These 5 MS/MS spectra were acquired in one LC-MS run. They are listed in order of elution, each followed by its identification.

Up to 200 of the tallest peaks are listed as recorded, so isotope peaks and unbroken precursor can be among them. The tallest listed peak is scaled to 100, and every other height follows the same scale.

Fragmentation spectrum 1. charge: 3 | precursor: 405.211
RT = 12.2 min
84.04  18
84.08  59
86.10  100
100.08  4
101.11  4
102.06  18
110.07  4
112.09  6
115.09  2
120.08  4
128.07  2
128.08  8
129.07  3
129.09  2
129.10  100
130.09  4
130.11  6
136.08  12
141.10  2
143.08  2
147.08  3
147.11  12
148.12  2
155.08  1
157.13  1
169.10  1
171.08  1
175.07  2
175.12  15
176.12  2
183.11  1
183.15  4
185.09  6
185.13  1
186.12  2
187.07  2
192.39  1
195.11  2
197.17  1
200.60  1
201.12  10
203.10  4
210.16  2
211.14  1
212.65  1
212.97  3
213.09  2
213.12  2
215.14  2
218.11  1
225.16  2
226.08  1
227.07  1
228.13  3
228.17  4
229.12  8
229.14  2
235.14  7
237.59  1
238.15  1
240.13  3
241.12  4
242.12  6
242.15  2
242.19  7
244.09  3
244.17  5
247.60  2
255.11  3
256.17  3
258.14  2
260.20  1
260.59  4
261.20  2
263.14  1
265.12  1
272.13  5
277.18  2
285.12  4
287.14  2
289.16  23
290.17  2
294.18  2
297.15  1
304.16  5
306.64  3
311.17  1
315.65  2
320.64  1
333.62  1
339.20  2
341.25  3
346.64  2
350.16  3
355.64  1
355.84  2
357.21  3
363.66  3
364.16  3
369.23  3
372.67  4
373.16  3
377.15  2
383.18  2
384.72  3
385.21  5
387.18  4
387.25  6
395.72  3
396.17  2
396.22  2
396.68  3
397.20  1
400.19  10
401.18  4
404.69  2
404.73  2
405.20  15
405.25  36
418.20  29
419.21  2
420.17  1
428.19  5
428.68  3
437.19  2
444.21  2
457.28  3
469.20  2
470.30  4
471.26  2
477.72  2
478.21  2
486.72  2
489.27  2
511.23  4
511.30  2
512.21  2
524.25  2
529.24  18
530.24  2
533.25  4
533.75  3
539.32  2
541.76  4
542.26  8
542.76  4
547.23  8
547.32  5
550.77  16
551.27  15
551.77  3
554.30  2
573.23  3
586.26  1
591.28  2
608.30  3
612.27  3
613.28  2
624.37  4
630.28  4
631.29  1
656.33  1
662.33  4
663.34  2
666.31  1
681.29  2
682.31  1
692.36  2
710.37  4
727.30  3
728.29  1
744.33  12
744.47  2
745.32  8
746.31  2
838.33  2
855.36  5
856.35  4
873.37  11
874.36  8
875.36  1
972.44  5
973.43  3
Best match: IKVENTE[Dehydrated]ENR
Confidence: very likely, 90%
Not ruled out: none
Protein: Fructose-bisphosphate aldolase B (ALDOB, Q3T0S5)
Fragment ions: imm. E-18 at 84.04, imm. K-17 at 84.08, imm. L/I at 86.10, imm. K at 101.11, imm. E at 102.06, imm. R-17 at 112.09, y1 at 175.12, y1 13C at 176.12, int. TE[Dehydrated]-28 at 185.09, y3-18^2 at 200.60, int. VE-28 at 201.12, int. TE[Dehydrated] at 213.09, b2-17 at 225.16, int. EN-18 at 226.08, int. KV at 228.17, int. VE at 229.12, b2 at 242.19, int. EN at 244.09, y2-17 at 272.13, y2 at 289.16, y2 13C at 290.17, y5-18^2 at 306.64, y5^2 at 315.65, int. KVE-18 at 339.20, b3 at 341.25, int. KVE at 357.21, y6-18^2 at 363.66, y6-17^2 at 364.16, y6^2 at 372.67, y3-18 at 400.19, y3-17 at 401.18, y3 at 418.20, y3 13C at 419.21, y7-18^2 at 428.19, y7-17^2 at 428.68, y7^2 at 437.19, b4 at 470.30, int. KVEN at 471.26, y8-18^2 at 477.72, y8-17^2 at 478.21, y8^2 at 486.72, y4-18 at 511.23, y4-17 at 512.21, y4 at 529.24, y4 13C at 530.24, y9-18^2 at 541.76, y9-17^2 at 542.26, y9-17^2 13C at 542.76, y9^2 at 550.77, y9^2 13C at 551.27, y9^2 13C2 at 551.77, y5-18 at 612.27, y5-18 13C at 613.28, y5 at 630.28, y5 13C at 631.29, y6-17 at 727.30, y6 at 744.33, y7-18 at 855.36, y7-17 at 856.35, y7 at 873.37, y8 at 972.44

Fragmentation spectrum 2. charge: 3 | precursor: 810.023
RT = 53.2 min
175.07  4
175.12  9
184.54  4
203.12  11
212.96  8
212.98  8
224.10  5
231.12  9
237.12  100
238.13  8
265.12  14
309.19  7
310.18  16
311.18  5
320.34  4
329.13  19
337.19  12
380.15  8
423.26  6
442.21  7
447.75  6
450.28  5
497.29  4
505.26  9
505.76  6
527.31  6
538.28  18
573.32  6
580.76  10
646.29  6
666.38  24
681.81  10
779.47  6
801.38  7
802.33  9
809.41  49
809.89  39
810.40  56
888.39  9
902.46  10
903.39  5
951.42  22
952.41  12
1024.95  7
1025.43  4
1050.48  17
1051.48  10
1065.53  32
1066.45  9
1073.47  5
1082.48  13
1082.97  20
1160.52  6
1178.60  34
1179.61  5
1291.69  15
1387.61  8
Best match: TYDATTHFETTC[Trioxidation]DDIKDIYK
Confidence: very likely, 90%
Not ruled out: none
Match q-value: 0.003; Protein: Rab GDP dissociation inhibitor beta (GDI2, P50397)
Fragment ions: a2 at 237.12, a2 13C at 238.13, b2 at 265.12, y2 at 310.18, y2 13C at 311.18, b3 at 380.15, y3 at 423.26, y7^2 at 447.75, y8^2 at 505.26, y8^2 13C at 505.76, y4 at 538.28, y9^2 at 580.76, y5 at 666.38, y11^2 at 681.81, y6 at 779.47, y14^2 at 888.39, y17^2 at 1024.95, b9 at 1066.45, y18-18^2 at 1073.47, y18^2 at 1082.48, y18^2 13C at 1082.97, y9 at 1160.52

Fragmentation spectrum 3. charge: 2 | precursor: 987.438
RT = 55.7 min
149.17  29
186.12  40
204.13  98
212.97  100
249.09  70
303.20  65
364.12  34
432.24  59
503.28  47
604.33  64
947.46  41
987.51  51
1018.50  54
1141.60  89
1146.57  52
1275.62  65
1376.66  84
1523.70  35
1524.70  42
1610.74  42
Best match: M[Oxidation]TDSFTEQADQ[Deamidated]VTAEVGK
Confidence: very likely, 95%
Not ruled out: none
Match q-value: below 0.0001; Protein: Dihydropteridine reductase (QDPR, Q3T0Z7)
Fragment ions: y2-18 at 186.12, y2 at 204.13, b2 at 249.09, y3 at 303.20, b3 at 364.12, y4 at 432.24, y5 at 503.28, y6 at 604.33, y9 at 947.46, y10 at 1018.50, y11 at 1146.57, y12 at 1275.62, y13 at 1376.66, y14 at 1523.70, y14 13C at 1524.70, y15 at 1610.74

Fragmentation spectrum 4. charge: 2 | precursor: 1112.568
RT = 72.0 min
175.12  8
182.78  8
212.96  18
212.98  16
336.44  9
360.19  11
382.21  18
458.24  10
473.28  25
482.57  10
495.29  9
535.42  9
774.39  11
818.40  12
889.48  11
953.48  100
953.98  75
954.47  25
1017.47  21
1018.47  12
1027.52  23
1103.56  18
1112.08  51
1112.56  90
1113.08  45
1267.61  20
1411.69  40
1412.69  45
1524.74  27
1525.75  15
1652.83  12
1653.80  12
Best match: LGFPGVQIGSHINEWDLNAR picked at isotope +1
Confidence: near certain, 99%
Not ruled out: none
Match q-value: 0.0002; Protein: 2-amino-3-carboxymuconate-6-semialdehyde decarboxylase (ACMSD, Q0II68)
Fragment ions: y1 at 175.12, y3 at 360.19, int. PGVQ at 382.21, y4 at 473.28, int. PGVQI at 495.29, y6 at 774.39, b15^2 at 818.40, y17^2 at 953.48, y17^2 13C at 953.98, y8 at 1017.47, y8 13C at 1018.47, prec-17^2 at 1103.56, y10 at 1267.61, y12 at 1411.69, y12 13C at 1412.69, y13 at 1524.74, y13 13C at 1525.75, y14 at 1652.83

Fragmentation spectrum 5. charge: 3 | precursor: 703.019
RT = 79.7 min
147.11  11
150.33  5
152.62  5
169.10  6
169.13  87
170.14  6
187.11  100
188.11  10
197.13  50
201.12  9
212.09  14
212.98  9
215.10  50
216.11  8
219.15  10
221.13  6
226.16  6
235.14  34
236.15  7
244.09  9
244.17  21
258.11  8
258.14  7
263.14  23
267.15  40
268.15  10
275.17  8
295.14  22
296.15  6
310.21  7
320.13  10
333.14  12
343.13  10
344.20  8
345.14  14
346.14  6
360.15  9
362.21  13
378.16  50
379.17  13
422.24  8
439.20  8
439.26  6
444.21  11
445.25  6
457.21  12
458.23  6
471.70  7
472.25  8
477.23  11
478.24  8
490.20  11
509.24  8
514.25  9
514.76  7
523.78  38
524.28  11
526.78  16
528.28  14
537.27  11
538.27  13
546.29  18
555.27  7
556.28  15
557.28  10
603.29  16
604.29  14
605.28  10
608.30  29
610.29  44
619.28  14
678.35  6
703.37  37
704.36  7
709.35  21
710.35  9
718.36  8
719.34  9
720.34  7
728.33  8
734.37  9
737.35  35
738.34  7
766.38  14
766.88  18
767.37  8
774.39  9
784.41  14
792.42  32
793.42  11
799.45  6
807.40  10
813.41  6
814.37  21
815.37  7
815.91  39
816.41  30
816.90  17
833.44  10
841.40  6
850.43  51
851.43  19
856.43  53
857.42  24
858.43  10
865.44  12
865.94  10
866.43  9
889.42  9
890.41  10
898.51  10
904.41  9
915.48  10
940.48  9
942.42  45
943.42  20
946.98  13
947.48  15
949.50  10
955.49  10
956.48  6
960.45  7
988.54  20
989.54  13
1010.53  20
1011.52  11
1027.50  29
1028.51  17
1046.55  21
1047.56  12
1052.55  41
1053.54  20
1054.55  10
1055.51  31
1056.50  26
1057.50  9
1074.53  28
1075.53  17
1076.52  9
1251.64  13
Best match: DVYVVTDQIPVFVTM[Oxidation]SQK + a sodium ion in place of a proton (+21.982 Da) (site open)
Confidence: very likely, 90%
Not ruled out: none
Protein: Transmembrane glycoprotein NMB (GPNMB, A0AAA9T0T2)
Fragment ions: y1 at 147.11, a2 at 187.11, a2 13C at 188.11, b2 at 215.10, b2 13C at 216.11, y2-17 at 258.14, y2 at 275.17, int. IPV at 310.21, y3-18 at 344.20, b3-18 at 360.15, y3 at 362.21, b3 at 378.16, b3 13C at 379.17, b4 at 477.23, b4 13C at 478.24, y4 at 509.24, y9^2 at 526.78, y5-64 at 546.29, y5 at 610.29, y6 at 709.35, y6 13C at 710.35, y13^2 at 766.38, y13^2 13C at 766.88, y7-64 at 792.42, y7-64 13C at 793.42, y14-17^2 at 807.40, b7 at 814.37, b7 13C at 815.37, y14^2 at 815.91, y14^2 13C at 816.41, y14^2 13C2 at 816.90, y7 at 856.43, y15^2 at 865.44, y15^2 13C at 865.94, b8 at 942.42, b8 13C at 943.42, y16^2 at 946.98, y16^2 13C at 947.48, y8 at 955.49, y9-64 at 988.54, y9-64 13C at 989.54, y9 at 1052.55, b9 at 1055.51, b9 13C at 1056.50, b9 13C2 at 1057.50, b11 at 1251.64

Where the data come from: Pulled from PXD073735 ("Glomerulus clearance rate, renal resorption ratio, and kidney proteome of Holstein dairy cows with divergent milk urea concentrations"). The sample material stems from Bos taurus. The sample: strain: German Holstein; material: kidney cortex and medulla; medium: total mixed ration, 15% crude protein. The digesting enzyme was trypsin. Instrument used: Q Exactive HF.